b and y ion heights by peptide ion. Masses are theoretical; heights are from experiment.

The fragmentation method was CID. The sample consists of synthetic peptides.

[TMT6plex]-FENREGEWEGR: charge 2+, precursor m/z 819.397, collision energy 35
232.140 / 125 (y2)
367.167 / 62 (y6++)
377.239 / 219 (b1)
481.748 / 62 (b6++)
506.281 / 562 (b2)
546.270 / 125 (b7++)
547.262 / 968 (y4)
566.760 / 531 (y9++)
620.324 / 156 (b3)
631.281 / 62 (y10++)
639.309 / 94 (b8++)
676.305 / 125 (y5)
703.831 / 500 (b9++)
732.341 / 718 (b10++)
733.326 / 968 (y6)
776.425 / 281 (b4)
862.369 / 375 (y7)
905.468 / 375 (b5)
962.489 / 94 (b6)
1018.470 / 94 (y8)
1091.532 / 999 (b7)
1132.513 / 343 (y9)
1261.556 / 94 (y10)
1277.611 / 94 (b8)
1406.654 / 718 (b9)
1463.675 / 281 (b10)

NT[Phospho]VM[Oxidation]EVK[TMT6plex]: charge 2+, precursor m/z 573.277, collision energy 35
296.064 / 50 (b2)
376.276 / 839 (y1)
395.133 / 70 (b3)
425.749 / 100 (y5++)
475.344 / 250 (y2)
516.256 / 380 (y6++)
542.168 / 999 (b4)
604.387 / 150 (y3)
671.211 / 90 (b5)
751.422 / 529 (y4)
770.279 / 80 (b6)
850.491 / 40 (y5)

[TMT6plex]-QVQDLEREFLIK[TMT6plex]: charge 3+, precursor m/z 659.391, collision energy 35
358.229 / 141 (b1)
375.260 / 10 (y4++)
376.276 / 272 (y1)
457.297 / 91 (b2)
489.360 / 252 (y2)
517.832 / 232 (y6++)
549.809 / 161 (b7++)
582.353 / 30 (y7++)
585.356 / 91 (b3)
602.444 / 172 (y3)
614.330 / 121 (b8++)
638.895 / 999 (y8++)
687.864 / 131 (b9++)
696.408 / 50 (y9++)
700.383 / 858 (b4)
744.406 / 182 (b10++)
749.512 / 161 (y4)
760.438 / 61 (y10++)
800.948 / 192 (b11++)
809.972 / 363 (y11++)
813.467 / 101 (b5)
878.555 / 131 (y5)
942.509 / 151 (b6)

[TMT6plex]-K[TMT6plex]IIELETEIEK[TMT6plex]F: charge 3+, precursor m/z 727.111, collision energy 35
294.218 / 111 (b1++)
350.760 / 244 (b2++)
407.302 / 311 (b3++)
471.823 / 999 (b4++)
523.344 / 511 (y2)
528.365 / 355 (b5++)
587.428 / 67 (b1)
592.886 / 822 (b6++)
643.410 / 444 (b7++)
652.387 / 755 (y3)
700.512 / 67 (b2)
707.932 / 755 (b8++)
764.474 / 600 (b9++)
765.471 / 733 (y4)
813.596 / 67 (b3)
828.995 / 577 (b10++)
894.513 / 311 (y5)
942.639 / 133 (b4)
995.561 / 444 (y6)
1055.723 / 67 (b5)
1124.604 / 155 (y7)
1184.766 / 89 (b6)
1237.688 / 111 (y8)
1285.813 / 22 (b7)
1366.730 / 67 (y9)
1414.856 / 44 (b8)
1479.814 / 22 (y10)

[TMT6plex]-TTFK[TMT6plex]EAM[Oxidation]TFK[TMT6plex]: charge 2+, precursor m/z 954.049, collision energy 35
331.218 / 40 (b1)
376.276 / 410 (y1)
432.266 / 50 (b2)
523.344 / 410 (y2)
533.321 / 20 (b5++)
579.334 / 130 (b3)
624.392 / 270 (y3)
642.357 / 40 (b7++)
664.886 / 50 (y7++)
692.881 / 180 (b8++)
738.420 / 70 (y8++)
766.415 / 190 (b9++)
771.427 / 90 (y4)
788.944 / 230 (y9++)
842.464 / 559 (y5)
936.592 / 999 (b4)
971.507 / 90 (y6)
1065.635 / 779 (b5)
1136.672 / 210 (b6)
1283.707 / 60 (b7)
1328.765 / 230 (y7)
1384.755 / 30 (b8)
1475.833 / 160 (y8)
1531.823 / 240 (b9)
1576.881 / 130 (y9)